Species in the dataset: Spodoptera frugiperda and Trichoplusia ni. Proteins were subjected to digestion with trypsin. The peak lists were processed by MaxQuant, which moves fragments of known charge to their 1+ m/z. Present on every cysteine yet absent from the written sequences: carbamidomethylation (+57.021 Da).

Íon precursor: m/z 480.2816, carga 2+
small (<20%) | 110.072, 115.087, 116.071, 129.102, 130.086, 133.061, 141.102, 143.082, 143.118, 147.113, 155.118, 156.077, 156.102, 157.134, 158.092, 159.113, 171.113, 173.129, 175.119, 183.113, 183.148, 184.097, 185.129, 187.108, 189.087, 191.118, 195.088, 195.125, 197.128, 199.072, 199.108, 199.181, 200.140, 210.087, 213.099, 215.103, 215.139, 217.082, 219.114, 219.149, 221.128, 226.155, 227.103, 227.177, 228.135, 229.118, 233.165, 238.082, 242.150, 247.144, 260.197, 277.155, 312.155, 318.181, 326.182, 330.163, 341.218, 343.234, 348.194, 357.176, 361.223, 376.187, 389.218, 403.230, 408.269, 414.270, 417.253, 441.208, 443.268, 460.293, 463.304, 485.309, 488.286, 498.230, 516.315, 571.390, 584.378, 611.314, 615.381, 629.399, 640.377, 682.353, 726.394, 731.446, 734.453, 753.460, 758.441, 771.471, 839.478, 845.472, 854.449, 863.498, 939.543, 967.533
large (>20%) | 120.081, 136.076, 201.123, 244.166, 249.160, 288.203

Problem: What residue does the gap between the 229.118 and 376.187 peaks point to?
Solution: The spacing of 147.069 matches phenylalanine (F), whose residue mass is 147.068.

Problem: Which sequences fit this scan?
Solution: DIFVAAVPK
P(correct): 99%

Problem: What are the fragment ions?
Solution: 201.123 (a2) | 244.166 (y2) | 120.081 (immonium F) | 389.218 (int. FVAA) | 147.113 (y1) | 229.118 (b2) | 129.102 (y1-H2O) | 485.309 (y5) | 318.181 (int. FVA) | 242.150 (int. VAA) | 226.155 (y2-H2O) | 731.446 (y7) | 584.378 (y6) | 130.086 (y1-NH3) | 343.234 (y3) | 341.218 (int. VAAV) | 376.187 (b3) | 414.270 (y4) | 348.194 (a3)

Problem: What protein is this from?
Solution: Mitochondrial assembly of ribosomal large subunit protein 1 (LOC118273670, A0A9R0END3, Spodoptera frugiperda), residues 117 to 125; it is shared, with other genes numbering 1.